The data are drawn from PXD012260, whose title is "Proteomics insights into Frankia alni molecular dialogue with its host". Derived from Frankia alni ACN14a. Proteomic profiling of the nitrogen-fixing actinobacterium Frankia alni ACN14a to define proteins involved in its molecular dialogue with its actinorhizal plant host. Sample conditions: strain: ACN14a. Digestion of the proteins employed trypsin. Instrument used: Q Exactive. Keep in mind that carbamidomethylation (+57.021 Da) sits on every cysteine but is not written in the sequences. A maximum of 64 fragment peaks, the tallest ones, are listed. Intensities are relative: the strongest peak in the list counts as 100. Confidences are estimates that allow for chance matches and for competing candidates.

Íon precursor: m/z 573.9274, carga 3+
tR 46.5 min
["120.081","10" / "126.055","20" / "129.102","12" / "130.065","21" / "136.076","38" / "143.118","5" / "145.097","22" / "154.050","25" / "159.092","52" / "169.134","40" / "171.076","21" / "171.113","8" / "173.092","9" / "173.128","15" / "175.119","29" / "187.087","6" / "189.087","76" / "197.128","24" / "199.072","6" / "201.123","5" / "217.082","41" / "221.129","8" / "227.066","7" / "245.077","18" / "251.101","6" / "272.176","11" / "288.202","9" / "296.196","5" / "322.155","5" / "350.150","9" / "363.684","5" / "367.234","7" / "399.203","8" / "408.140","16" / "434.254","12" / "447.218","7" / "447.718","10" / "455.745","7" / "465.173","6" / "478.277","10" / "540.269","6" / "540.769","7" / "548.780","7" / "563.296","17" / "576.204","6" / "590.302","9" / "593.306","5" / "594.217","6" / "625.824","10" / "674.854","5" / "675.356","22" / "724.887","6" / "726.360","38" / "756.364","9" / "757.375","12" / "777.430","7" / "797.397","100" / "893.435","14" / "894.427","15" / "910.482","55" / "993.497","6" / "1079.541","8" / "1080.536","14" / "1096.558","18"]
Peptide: SEEDYWIAYEMKR [confident]
Mods: none; Chemical formula: C77H110N18O25S; Theoretical neutral mass: 1718.7610 Da; Precursor error: -0.4 ppm; Matched intensity: 57%; From protein: SnoaL-like domain-containing protein (FRAAL3378, Q0RKD6); Protein's organism: Frankia alni; Measured neutral mass: 1718.760 Da; Stretches of unproven order: S1-E2, E3-Y5, M11-K12
Interpreted peaks:
175.119,y1
434.254,y3
563.296,y4
726.360,y5
363.684,y5²⁺
797.397,y6
399.203,y6²⁺
910.482,y7
455.745,y7²⁺
1096.558,y8
548.780,y8²⁺
217.082,b2
1079.541,y8-NH3
540.269,y8-NH3²⁺
199.072,b2-H2O
189.087,a2
227.066,internal ED-H2O
245.077,internal ED
322.155,internal YW-CO
350.150,internal YW
408.140,internal EDY
465.173,internal DYW
594.217,internal EDYW
136.076,imm. Y
159.092,imm. W
540.769,y8-NH3²⁺ iso1